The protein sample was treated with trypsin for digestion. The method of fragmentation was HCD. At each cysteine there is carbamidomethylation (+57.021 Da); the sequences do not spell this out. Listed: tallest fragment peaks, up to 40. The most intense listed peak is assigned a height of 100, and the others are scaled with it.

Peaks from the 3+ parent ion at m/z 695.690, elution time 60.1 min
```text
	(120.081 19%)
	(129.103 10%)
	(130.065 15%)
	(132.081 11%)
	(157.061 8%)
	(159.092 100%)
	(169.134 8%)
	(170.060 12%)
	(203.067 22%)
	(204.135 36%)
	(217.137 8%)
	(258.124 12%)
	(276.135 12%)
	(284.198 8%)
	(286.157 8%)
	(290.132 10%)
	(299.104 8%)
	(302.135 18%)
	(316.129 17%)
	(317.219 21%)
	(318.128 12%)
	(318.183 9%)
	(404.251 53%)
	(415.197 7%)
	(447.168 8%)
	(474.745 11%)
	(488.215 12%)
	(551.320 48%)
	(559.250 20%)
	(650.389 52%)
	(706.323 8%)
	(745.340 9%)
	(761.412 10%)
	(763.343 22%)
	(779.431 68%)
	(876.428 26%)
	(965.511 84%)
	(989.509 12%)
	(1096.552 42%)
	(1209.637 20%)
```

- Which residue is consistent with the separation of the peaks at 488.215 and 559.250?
  A residue mass of 71.037, that of alanine (A), matches the observed gap of 71.035.

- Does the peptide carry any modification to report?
  None to report.

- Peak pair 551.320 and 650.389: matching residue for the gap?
  Gap of 99.069 observed, consistent with residue mass 99.068 for valine (V).

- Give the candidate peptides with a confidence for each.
  SDVWAFGILMWEVFSLGK
Confidence in the match: near certain, 99%

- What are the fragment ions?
  204.135 [y2] | 317.219 [y3] | 404.251 [y4] | 551.320 [y5] | 650.389 [y6] | 779.431 [y7] | 965.511 [y8] | 1096.552 [y9] | 1209.637 [y10] | 203.067 [b2] | 302.135 [b3] | 488.215 [b4] | 559.250 [b5] | 706.323 [b6] | 763.343 [b7] | 876.428 [b8] | 989.509 [b9] | 129.103 [y1-H2O] | 474.745 [y8-NH3^2+] | 258.124 [internal-WA] | 276.135 [internal-AFG] | 284.198 [internal-GIL] | 286.157 [internal-VW] | 290.132 [internal-MW-CO] | 316.129 [internal-WE] | 318.128 [internal-MW] | 318.183 [internal-FGI] | 415.197 [internal-WEV] | 447.168 [internal-MWE] | 120.081 [imm F] | 159.092 [imm W]

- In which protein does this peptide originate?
  Cytoplasmic tyrosine-protein kinase BMX (BMX, P51813), residues 593 to 610.

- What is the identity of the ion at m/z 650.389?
  m/z 650.389: y6, the last 6 residues (VFSLGK), charge 1+.

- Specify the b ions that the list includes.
  b2, b3, b4, b5, b6, b7, b8 and b9.

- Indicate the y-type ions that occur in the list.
  y2, y3, y4, y5, y6, y7, y8, y9 and y10.